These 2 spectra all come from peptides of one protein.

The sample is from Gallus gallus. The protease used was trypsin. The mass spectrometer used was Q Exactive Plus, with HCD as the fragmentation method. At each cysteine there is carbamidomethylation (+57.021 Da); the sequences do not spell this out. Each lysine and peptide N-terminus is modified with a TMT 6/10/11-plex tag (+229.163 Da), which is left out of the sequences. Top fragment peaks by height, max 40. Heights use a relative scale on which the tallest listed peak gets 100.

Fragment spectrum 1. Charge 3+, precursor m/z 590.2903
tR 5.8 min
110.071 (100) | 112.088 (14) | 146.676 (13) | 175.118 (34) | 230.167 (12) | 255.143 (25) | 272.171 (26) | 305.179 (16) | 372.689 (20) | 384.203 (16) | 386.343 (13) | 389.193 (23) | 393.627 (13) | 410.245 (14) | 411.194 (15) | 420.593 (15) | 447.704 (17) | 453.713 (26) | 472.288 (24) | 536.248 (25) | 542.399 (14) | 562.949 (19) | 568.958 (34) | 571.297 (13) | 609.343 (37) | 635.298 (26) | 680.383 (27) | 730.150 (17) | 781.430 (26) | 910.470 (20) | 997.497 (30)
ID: NM(+15.99)GSHSETAHTVPR (prob. 0.99)
Labelled peaks: y1 = 175.118; y2 = 272.171; y4 = 472.288; y5 = 609.343; y5++ = 305.179; y6 = 680.383; y7 = 781.430; y8 = 910.470; y9 = 997.497; b4 = 635.298; y2-NH3 = 255.143; prec-CH4SO+++ = 568.958; H immonium = 110.071; R-NH3 immonium = 112.088

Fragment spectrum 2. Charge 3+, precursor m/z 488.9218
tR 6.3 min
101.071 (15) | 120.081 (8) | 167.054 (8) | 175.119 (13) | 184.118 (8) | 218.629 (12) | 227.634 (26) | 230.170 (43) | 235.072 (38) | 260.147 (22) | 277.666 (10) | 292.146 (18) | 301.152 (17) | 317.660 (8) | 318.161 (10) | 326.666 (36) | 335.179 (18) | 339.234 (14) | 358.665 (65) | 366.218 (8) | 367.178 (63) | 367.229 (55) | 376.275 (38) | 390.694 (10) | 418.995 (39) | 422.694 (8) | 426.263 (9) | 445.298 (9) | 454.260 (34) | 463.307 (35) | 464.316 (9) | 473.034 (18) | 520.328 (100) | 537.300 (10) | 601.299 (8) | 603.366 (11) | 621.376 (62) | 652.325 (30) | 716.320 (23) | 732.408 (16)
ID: HSM(+15.99)DQTGSK (prob. 0.99)
Labelled peaks: y1 = 376.275; y2 = 463.307; y3 = 520.328; y4 = 621.376; b1 = 367.229; b1++ = 184.118; b2 = 454.260; b2++ = 227.634; b3 = 601.299; b3++ = 301.152; b4 = 716.320; b4++ = 358.665; b5++ = 422.694; y2-H2O = 445.298; y4-H2O = 603.366; y5-NH3 = 732.408; y5-H2O++ = 366.218; b2-H2O++ = 218.629; b3-CH4SO = 537.300; b3-H2O++ = 292.146; b4-CH4SO = 652.325; a1 = 339.234; a2 = 426.263; int. SM(+15.99) = 235.072; Q immonium = 101.071; cleaved tag = 230.170

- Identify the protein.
  Cytoskeleton associated protein 5 (CKAP5, A0A3Q2U985).